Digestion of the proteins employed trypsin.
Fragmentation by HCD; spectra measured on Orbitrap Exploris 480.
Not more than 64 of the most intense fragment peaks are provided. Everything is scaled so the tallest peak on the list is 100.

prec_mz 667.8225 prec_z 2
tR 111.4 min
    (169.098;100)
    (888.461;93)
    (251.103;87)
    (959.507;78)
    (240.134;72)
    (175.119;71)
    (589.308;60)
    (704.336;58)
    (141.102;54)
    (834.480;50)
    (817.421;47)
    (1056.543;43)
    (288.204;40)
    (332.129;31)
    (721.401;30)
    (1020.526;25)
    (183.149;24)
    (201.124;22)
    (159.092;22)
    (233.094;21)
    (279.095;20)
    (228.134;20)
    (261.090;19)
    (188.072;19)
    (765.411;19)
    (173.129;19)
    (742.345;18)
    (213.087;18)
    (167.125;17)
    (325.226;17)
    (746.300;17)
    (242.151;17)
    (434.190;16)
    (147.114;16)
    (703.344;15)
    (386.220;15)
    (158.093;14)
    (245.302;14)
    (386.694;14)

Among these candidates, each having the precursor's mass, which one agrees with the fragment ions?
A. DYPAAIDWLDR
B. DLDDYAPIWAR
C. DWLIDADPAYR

Candidate A: DYPAAIDWLDR. Tally of matched b and y ions: 8 for A, 1 for B and 1 for C.

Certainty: very strong
Ions assigned: internal PA at 169.10, y7 at 888.46, a2 at 251.10, y8 at 959.51, internal PAA at 240.13, y1 at 175.12, y4 at 589.31, y5 at 704.34, internal PA-CO at 141.10, y6 at 817.42, y9 at 1056.54, immonium W at 159.09, b2 at 279.10, b2-H2O at 261.09, y1-NH3 at 158.09